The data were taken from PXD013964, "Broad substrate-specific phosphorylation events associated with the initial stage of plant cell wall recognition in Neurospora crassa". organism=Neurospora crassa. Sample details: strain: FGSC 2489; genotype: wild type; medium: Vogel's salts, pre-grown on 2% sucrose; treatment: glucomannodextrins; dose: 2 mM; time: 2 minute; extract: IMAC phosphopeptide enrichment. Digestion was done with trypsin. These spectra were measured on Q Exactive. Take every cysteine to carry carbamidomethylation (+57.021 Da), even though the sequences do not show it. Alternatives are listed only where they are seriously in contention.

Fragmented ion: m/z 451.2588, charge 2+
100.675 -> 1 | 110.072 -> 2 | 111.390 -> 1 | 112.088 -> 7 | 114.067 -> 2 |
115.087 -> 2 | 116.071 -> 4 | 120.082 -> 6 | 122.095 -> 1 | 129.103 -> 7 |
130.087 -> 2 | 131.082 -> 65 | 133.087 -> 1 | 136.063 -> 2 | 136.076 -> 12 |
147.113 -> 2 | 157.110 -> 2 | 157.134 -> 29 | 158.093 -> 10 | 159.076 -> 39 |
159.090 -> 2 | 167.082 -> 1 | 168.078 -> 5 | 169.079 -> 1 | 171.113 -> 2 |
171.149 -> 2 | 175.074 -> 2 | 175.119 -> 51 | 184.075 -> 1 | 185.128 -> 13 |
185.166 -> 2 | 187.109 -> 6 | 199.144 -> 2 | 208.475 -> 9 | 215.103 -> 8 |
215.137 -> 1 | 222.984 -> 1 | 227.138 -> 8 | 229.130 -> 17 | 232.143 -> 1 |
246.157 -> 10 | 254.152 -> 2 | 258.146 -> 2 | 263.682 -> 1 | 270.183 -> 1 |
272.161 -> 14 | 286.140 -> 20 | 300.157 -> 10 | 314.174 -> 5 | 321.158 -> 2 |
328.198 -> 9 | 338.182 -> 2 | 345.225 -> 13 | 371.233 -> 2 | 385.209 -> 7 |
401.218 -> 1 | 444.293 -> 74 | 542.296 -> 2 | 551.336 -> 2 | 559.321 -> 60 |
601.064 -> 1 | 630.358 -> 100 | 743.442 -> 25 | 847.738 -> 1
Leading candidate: SAIADVVAR, 0.99
Molecular formula: C38H68N12O13 | Calculated mass: 900.5029 Da | Precursor error: +0.2 ppm | Matched intensity: 86% | Bond coverage: 7 of 8 | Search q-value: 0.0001 | Protein match: 60s ribosomal protein (NCU08344, Q7RW15) | Protein positions: 13-21 | Observed mass: 900.503 Da
Marked peaks:
ion	m/z
imm R-NH3	112.088
a2	131.082
y1-H2O	157.110
AI-CO internal	157.134
y1-NH3	158.093
b2	159.076
VA internal	171.113
VV-CO internal	171.149
y1	175.119
AI internal	185.128
DV-CO internal	187.109
VV internal	199.144
DV internal	215.103
y2-NH3	229.130
y2	246.157
b3-H2O	254.152
VVA internal	270.183
b3	272.161
ADV internal	286.140
IAD internal	300.157
DVV internal	314.174
y3-NH3	328.198
y3	345.225
ADVV internal	385.209
y4	444.293
y5-NH3	542.296
y5	559.321
y6	630.358
y7	743.442